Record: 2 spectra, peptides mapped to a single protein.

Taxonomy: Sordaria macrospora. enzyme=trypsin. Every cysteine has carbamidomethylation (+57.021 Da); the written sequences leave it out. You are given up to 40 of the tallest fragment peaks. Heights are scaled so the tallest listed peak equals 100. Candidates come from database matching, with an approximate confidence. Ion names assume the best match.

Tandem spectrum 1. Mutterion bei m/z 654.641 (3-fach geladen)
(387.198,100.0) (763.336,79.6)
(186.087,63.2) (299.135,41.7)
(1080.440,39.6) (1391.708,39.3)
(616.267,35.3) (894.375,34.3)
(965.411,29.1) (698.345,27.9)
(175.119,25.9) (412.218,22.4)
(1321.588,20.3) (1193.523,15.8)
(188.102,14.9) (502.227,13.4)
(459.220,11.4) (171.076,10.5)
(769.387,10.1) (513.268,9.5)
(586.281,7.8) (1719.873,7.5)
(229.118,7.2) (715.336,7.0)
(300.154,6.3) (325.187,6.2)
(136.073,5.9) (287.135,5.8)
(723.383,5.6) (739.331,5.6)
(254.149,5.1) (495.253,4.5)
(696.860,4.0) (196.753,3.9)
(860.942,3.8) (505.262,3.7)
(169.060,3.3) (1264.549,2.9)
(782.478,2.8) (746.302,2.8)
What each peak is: 175.12: y1 +R, 387.20: y3 +PD, 502.23: y4 +D, 616.27: y5 +N, 763.34: y6 +F, 894.38: y7 +M, 965.41: y8 +A, 1080.44: y9 +D, 1193.52: y10 +L, 1321.59: y12 +GA, 171.08: b2 +[Acetyl]-AG, 299.14: b3 +Q, 412.22: b4 +I, 513.27: b5 +T, 698.35: b7 +QG, 769.39: b8 +A, 746.30: y6-17, 495.25: b5-18, 186.09: int. GQ, 229.12: int. LD, 287.14: int. TQG, 300.15: int. ALD
Top candidate: [Acetyl]-AGQITQGALDAMFNDPDR (0.99)

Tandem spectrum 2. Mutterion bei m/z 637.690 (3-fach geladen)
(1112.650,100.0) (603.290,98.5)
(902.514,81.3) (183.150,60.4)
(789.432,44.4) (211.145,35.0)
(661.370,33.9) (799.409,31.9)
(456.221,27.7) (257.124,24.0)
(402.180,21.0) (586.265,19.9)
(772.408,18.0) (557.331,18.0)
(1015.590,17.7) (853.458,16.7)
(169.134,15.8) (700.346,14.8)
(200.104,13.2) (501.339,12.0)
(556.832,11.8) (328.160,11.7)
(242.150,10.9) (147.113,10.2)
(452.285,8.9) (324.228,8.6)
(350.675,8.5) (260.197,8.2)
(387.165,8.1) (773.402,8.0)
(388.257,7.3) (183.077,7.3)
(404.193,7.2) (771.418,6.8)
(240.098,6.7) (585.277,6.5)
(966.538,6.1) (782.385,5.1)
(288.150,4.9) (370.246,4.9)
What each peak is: 147.11: y1 +K, 260.20: y2 +I, 388.26: y3 +Q, 501.34: y4 +L, 661.37: y5 +C, 789.43: y6 +Q, 902.51: y7 +L, 1015.59: y8 +I, 1112.65: y9 +P, 556.83: y9^2, 200.10: b2 +AQ, 328.16: b3 +Q, 456.22: b4 +Q, 603.29: b5 +F, 700.35: b6 +P, 799.41: b7 +V, 370.25: y3-18, 772.41: y6-17, 183.08: b2-17, 585.28: b5-18, 586.27: b5-17, 782.39: b7-17, 771.42: a7, 183.15: int. PI-28, 211.15: int. PI, 242.15: int. LQ, 257.12: int. QQ, 324.23: int. PIL, 402.18: int. LQC, 404.19: int. QQF, 452.29: int. PILQ
Top candidate: AQQQFPVPILQCLQIK (0.99)

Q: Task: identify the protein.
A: Replication protein A subunit (SMACR_03113, A0A8S9A2D6).

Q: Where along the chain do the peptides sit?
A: AGQITQGALDAMFNDPDR (2-19), AQQQFPVPILQCLQIK (20-35).

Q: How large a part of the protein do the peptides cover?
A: The protein has 610 residues and they cover 34 of them (6%).